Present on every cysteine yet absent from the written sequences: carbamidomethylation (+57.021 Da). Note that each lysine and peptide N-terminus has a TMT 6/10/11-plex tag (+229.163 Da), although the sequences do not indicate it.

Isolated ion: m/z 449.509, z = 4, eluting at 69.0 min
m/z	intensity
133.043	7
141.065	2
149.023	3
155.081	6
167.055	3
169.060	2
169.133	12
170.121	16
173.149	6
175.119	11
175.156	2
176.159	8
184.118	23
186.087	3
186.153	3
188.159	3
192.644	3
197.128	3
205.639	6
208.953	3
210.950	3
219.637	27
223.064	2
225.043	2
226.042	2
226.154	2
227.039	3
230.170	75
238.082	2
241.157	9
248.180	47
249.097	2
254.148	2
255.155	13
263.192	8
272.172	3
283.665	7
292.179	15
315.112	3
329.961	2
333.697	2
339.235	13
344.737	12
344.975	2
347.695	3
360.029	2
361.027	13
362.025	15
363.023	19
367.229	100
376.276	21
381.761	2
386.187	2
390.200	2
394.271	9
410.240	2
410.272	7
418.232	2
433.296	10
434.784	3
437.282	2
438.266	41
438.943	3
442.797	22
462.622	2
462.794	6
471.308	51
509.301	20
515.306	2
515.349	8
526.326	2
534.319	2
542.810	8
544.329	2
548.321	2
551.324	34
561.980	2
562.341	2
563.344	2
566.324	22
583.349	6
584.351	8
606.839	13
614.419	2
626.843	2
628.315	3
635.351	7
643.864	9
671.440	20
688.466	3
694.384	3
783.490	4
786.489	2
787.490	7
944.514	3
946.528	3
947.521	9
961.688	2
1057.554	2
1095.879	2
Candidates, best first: {"HAAGQCGPVGVRK": "99%"}
Calculated mass: 1794.0089 Da
Bond coverage: 10 of 12
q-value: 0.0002
From protein: Retinoic acid receptor RXR-beta (RXRB, P28702)
Species: Homo sapiens
Order taken from the database: G10-R12
Annotation: 133.04 [imm(C(cam))] | 155.08 [int GP] | 169.13 [int PV-CO] | 184.12 [b_1 2+] | 186.09 [int GQ] | 197.13 [int PV] | 219.64 [b_2 2+] | 230.17 [cleaved tag] | 254.15 [int GPV] | 255.16 [b_3 2+] | 283.67 [b_4 2+] | 315.11 [int CGP] | 339.24 [a_1] | 344.74 [y_4 2+] | 347.70 [b_5 2+] | 367.23 [b_1] | 376.28 [y_1] | 394.27 [y_5 2+] | 410.27 [a_2] | 438.27 [b_2] | 442.80 [y_6 2+] | 462.79 [y_7-NH3 2+] | 471.31 [y_7 2+] | 509.30 [b_3] | 515.35 [y_2-NH3] | 542.81 [y_8-NH3 2+] | 551.32 [y_8 2+] | 566.32 [b_4] | 606.84 [y_9-NH3 2+] | 614.42 [y_3-NH3] | 635.35 [y_10-NH3 2+] | 643.86 [y_10 2+] | 671.44 [y_4-NH3] | 688.47 [y_4] | 694.38 [b_5]

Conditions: The sample derives from Homo sapiens. Recorded for this sample: material: lung tissue; clinical group: never-smoker lung adenocarcinoma without EGFR or ALK alteration; extract: tryptic peptides, high-pH reversed-phase fraction, global proteome; fraction: 3. The digestion used trypsin. Spectra were recorded on Q Exactive using HCD fragmentation.